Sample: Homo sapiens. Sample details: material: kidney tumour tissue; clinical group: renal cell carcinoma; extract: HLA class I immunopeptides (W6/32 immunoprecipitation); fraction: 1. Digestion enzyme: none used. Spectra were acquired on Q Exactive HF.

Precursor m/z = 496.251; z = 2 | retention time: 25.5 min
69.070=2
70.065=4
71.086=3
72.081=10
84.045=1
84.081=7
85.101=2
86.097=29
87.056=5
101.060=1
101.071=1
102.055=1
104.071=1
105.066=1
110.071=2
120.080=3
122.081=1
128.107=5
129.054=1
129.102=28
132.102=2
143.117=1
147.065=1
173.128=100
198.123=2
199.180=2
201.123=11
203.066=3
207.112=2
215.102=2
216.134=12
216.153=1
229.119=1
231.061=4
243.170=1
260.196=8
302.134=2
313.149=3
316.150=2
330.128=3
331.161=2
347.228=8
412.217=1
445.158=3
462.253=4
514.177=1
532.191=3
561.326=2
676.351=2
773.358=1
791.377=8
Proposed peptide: SIDDVDSKL [confident, 99%]
Modifications: none
Elemental formula: C41H70N10O18
Monoisotopic mass: 990.4870 Da
Explained intensity: 75%
Cleavages seen: 7 of 8
Protein's organism: Homo sapiens
Interpreted peaks: a2 173.128; immonium L/I 86.097; internal SK 216.134; b2 201.123; immonium V 72.081; y3 347.228; y2 260.196; y7 791.377; immonium K-17 84.081; internal DD 231.061; y4 462.253; internal DDV 330.128; internal DDVD 445.158; internal DSK-18 313.149; internal DS 203.066; y6 676.351; y1 132.102; internal DSK 331.161; internal SK-18 198.123; internal VDS 302.134; internal DV 215.102; b3 316.150; y5 561.326; y7-18 773.358; y2-17 243.170; internal ID 229.119